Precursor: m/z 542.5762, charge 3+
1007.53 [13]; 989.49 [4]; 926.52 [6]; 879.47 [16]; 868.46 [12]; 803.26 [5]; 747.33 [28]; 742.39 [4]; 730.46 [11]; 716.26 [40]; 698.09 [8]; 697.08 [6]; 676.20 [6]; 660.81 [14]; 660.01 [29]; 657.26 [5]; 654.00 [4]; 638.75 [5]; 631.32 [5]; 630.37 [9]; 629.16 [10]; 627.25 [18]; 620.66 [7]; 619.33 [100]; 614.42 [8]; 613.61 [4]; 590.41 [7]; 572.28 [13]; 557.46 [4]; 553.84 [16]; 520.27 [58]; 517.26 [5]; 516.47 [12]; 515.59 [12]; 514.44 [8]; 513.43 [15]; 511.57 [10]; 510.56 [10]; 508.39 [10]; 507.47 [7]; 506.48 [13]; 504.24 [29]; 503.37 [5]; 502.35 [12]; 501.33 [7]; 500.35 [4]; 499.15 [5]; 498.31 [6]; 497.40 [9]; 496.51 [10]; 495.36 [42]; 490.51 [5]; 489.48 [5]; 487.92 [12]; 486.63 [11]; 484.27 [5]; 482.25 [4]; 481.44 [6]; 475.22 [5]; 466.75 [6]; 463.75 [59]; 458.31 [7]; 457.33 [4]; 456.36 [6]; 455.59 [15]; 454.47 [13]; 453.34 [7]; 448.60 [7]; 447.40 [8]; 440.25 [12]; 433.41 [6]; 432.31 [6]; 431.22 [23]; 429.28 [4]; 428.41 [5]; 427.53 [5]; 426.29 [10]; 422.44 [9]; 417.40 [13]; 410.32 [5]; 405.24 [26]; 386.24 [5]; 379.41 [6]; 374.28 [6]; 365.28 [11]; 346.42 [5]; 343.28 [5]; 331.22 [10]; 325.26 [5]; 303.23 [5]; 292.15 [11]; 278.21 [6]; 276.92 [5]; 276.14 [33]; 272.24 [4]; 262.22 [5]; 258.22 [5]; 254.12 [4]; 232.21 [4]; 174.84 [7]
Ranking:
* NRDE[Carbamidomethyl]GSYQVDETR 0.45
* NRD[Carbamidomethyl]EGSYQVDETR 0.20
* [Carbamidomethyl]-NRDEGSYQVDETR 0.05
* anything else 0.30
Neutral mass: 1624.707 Da
Peak labels, taking the likeliest candidate: 258.22 = y2-H2O, 276.14 = y2, 374.28 = y6²⁺, 386.24 = b3, 405.24 = y3, 431.22 = b7-H2O²⁺, 440.25 = b7²⁺, 495.36 = b8-H2O²⁺, 502.35 = y4-H2O, 503.37 = y4-H2O iso1, 504.24 = b8²⁺, 520.27 = y4, 553.84 = b9²⁺, 572.28 = b4, 619.33 = y5, 629.16 = b5, 716.26 = b6, 747.33 = y6, 879.47 = b7, 1007.53 = b8

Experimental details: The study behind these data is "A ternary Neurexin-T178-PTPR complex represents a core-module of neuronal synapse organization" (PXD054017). The study covers Mus musculus and Rattus norvegicus. Experimental condition: material: brain membrane fraction; treatment: affinity purification with anti-NRX1-3; method: Orbitrap Elite, CID top10. Peptides were generated by digestion with trypsin. MS2 resolution: low (0.5 m/z tolerance).